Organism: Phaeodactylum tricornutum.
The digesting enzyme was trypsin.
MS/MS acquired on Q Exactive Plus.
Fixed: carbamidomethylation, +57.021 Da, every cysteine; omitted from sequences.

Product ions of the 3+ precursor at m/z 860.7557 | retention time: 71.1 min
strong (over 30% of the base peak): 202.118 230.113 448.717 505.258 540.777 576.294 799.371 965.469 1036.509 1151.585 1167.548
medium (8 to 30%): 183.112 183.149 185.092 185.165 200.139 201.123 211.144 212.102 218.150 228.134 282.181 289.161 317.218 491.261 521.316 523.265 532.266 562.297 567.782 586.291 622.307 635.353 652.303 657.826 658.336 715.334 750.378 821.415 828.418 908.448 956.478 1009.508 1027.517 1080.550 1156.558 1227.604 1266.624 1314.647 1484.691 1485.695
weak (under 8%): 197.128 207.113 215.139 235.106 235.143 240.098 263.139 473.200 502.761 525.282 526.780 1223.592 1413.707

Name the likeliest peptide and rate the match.
NTGHLEFPLAAYVMAGSADNGFVAK
Confidence: 99%

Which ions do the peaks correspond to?
218.150 y_2
317.218 y_3
635.353 y_6
750.378 y_7
821.415 y_8
908.448 y_9
965.469 y_10
1036.509 y_11
1167.548 y_12
1266.624 y_13
715.334 y_14^2+
523.265 b_5
652.303 b_6
799.371 b_7
448.717 b_8^2+
1009.508 b_9
505.258 b_9^2+
1080.550 b_10
540.777 b_10^2+
1151.585 b_11
576.294 b_11^2+
1314.647 b_12
657.826 b_12^2+
1413.707 b_13
200.139 y_2-H2O
201.123 y_2-NH3
956.478 y_19-NH3^2+
532.266 b_10-NH3^2+
567.782 b_11-NH3^2+
183.149 PL-CO internal
207.113 AY-CO internal
211.144 PL internal
235.106 AY internal
235.143 YV-CO internal
263.139 YV internal
282.181 PLA internal